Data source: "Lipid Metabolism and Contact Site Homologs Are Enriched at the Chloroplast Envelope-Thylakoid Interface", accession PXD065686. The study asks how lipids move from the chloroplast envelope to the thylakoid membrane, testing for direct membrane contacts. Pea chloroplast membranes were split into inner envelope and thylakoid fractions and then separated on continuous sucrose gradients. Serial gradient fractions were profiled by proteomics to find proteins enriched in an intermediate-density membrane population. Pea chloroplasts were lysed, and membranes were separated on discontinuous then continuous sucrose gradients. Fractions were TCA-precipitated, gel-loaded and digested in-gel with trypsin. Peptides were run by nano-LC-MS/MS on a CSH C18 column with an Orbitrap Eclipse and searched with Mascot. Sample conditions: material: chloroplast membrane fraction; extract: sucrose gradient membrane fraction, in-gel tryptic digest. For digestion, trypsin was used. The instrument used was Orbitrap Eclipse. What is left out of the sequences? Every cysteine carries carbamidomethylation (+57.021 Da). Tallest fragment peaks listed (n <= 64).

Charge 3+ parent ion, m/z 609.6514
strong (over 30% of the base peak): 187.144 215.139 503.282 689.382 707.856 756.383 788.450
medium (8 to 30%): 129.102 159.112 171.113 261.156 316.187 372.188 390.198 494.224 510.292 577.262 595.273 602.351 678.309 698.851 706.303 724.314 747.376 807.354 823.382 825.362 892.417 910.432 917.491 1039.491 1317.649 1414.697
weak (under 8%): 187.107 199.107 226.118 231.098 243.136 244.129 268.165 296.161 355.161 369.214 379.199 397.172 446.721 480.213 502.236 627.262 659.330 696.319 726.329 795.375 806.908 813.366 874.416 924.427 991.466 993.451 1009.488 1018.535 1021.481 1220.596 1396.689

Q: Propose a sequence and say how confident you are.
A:
* TITPPPSDTEVSVLENK (confidence 99%)

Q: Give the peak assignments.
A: {"a2": 187.144, "y6": 689.382, "y7": 788.450, "y13^2": 707.856, "y4": 503.282, "b2": 215.139, "y14^2": 756.383, "y2": 261.156, "y5": 602.351, "int PPPSD": 494.224, "b3": 316.187, "y3": 390.198, "y3-H2O": 372.188, "y13-H2O^2": 698.851, "y13": 1414.697, "b10": 1039.491, "y8": 917.491, "int TP-CO": 171.113, "y12": 1317.649, "int PPPSDT": 595.273, "y14-H2O^2": 747.376, "int VS-CO": 159.112, "b5": 510.292, "y1-H2O": 129.102, "b10-H2O": 1021.481, "int PPSDTE": 627.262, "y9": 1018.535, "int PPSD": 397.172, "y2-NH3": 244.129, "int VS": 187.107, "int TP": 199.107, "y15^2": 806.908, "y12^2": 659.330, "int PPPS": 379.199, "y4-H2O^2": 243.136, "int TE": 231.098, "y11": 1220.596, "y13-H2O": 1396.689, "int TPP": 296.161}

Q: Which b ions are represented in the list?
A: b2, b3, b5 and b10.